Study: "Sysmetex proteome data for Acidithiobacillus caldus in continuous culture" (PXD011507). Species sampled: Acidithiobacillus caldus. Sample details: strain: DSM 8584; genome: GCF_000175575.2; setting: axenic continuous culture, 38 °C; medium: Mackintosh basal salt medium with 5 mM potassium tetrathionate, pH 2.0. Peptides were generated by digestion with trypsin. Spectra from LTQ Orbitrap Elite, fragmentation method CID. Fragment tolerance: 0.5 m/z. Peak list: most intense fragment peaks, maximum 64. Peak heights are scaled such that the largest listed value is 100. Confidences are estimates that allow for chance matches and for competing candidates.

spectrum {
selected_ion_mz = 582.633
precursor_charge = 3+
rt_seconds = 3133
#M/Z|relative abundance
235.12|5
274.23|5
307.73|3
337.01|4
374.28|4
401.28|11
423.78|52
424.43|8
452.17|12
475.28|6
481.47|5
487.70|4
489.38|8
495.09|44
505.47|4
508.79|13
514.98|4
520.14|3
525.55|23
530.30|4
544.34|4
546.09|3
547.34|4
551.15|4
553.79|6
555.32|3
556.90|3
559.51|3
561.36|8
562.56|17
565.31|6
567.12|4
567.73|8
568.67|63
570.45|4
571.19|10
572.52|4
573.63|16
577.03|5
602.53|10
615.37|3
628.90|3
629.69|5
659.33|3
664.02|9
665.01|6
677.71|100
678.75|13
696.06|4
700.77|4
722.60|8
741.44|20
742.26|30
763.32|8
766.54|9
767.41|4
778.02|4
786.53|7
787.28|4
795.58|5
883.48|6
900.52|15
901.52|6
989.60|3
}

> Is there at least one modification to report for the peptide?
Yes, report carbamylation on the N-terminus.

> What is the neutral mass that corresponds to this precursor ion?
From (m/z − 1.00728) × 3 we get 1744.877 Da.

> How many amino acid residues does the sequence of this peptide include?
It contains 14 residues.

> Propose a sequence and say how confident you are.
[Carbamyl]-ELTRLEDVAEESRR [0.85]

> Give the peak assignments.
547.34 = y4, 423.78 = y7²⁺, 602.53 = y10²⁺, 525.55 = y13³⁺, 900.52 = b7, 786.53 = b13²⁺, 401.28 = y3-NH3, 901.52 = b7+i

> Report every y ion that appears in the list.
y4, y7, y10 and y13.